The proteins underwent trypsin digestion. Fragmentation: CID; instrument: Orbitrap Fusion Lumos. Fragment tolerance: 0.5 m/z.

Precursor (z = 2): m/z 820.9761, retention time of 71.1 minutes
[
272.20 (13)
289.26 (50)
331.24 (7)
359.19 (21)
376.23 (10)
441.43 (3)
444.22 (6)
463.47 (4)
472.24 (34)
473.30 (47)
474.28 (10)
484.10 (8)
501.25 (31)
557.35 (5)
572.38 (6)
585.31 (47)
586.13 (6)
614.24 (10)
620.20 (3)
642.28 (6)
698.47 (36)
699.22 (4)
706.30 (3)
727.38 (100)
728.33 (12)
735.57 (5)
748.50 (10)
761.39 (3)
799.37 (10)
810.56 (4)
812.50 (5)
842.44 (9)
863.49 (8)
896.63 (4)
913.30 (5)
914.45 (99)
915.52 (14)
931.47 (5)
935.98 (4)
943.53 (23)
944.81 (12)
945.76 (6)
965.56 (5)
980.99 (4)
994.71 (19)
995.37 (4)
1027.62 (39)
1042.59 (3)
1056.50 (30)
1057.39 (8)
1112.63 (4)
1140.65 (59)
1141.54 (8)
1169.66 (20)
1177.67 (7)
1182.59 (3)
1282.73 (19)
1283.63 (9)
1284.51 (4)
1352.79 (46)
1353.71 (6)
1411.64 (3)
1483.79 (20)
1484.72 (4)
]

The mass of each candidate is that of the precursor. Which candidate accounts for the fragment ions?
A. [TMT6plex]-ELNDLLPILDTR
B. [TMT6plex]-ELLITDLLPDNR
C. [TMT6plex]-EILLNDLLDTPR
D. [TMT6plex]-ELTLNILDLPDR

Selected: B, [TMT6plex]-ELLITDLLPDNR. Matches (b and y ions) = 7 for A, 19 for B, 11 for C and 9 for D.

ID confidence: high, 99%
Annotated peaks: [(272.20, "y2-NH3"), (289.26, "y2"), (331.24, "a1"), (359.19, "b1"), (444.22, "a2"), (472.24, "b2"), (484.10, "y4-NH3"), (501.25, "y4"), (557.35, "a3"), (585.31, "b3"), (586.13, "b3 iso1"), (614.24, "y5"), (698.47, "b4"), (727.38, "y6"), (728.33, "y6 iso1"), (799.37, "b5"), (842.44, "y7"), (896.63, "b6-H2O"), (914.45, "b6"), (915.52, "b6 iso1"), (943.53, "y8"), (1027.62, "b7"), (1056.50, "y9"), (1057.39, "y9 iso1"), (1112.63, "a8"), (1140.65, "b8"), (1141.54, "b8 iso1"), (1169.66, "y10"), (1282.73, "y11"), (1283.63, "y11 iso1"), (1352.79, "b10"), (1353.71, "b10 iso1")]